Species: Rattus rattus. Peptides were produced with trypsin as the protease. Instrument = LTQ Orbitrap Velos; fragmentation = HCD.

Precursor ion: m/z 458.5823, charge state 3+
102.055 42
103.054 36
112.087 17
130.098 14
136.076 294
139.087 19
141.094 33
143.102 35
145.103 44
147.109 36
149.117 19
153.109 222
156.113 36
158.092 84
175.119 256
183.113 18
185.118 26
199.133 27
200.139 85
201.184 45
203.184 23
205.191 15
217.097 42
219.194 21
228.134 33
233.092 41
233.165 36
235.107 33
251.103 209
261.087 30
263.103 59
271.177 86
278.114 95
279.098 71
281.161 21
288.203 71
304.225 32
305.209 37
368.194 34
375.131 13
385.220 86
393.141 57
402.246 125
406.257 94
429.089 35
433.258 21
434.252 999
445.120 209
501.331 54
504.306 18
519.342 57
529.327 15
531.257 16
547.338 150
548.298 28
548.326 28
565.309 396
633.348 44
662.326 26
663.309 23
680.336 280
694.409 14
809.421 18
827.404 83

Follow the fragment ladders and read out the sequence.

A precursor at m/z 458.5823 with charge 3+ means a neutral mass of 1372.725 Da.

In the y series, reading runs from the C-terminus and begins at water plus a proton (19.018):
y1 175.119: +156.101 = R
y2 288.203: +113.084 = L/I
y3 402.246: +114.043 = N
y4 565.309: +163.063 = Y
y5 680.336: +115.027 = D
y6 827.404: +147.068 = F
Taking the last y ion from MH+ leaves 546.33 = a gap that could be E + L/I, after taking off the terminal +304.21

The b series is read from the N-terminus and starts from a proton (1.007):
b1 434.252: +433.245 = E with the terminal +304.21
b2 547.338: +113.086 = L/I
b3 694.409: +147.071 = F

Matched peptide: (itraq8)-ELFDYNLR. Calculated mass: 1372.729 Da. The ladders do not distinguish L from I.

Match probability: 99%
What each peak is:
| m/z | ion |
|---|---|
| 102.055 | imm(E) |
| 112.087 | imm(R-NH3) |
| 136.076 | imm(Y) |
| 158.092 | y1-NH3 |
| 175.119 | y1 |
| 200.139 | int NL-CO |
| 228.134 | int NL |
| 235.107 | int FD-CO |
| 251.103 | int DY-CO |
| 263.103 | int FD |
| 271.177 | y2-NH3 |
| 278.114 | int YN |
| 279.098 | int DY |
| 288.203 | y2 |
| 305.209 | tag ion |
| 385.220 | y3-NH3 |
| 393.141 | int DYN |
| 402.246 | y3 |
| 406.257 | a1 |
| 434.252 | b1 |
| 519.342 | a2 |
| 529.327 | b2-H2O |
| 547.338 | b2 |
| 565.309 | y4 |
| 662.326 | y5-H2O |
| 663.309 | y5-NH3 |
| 680.336 | y5 |
| 694.409 | b3 |
| 827.404 | y6 |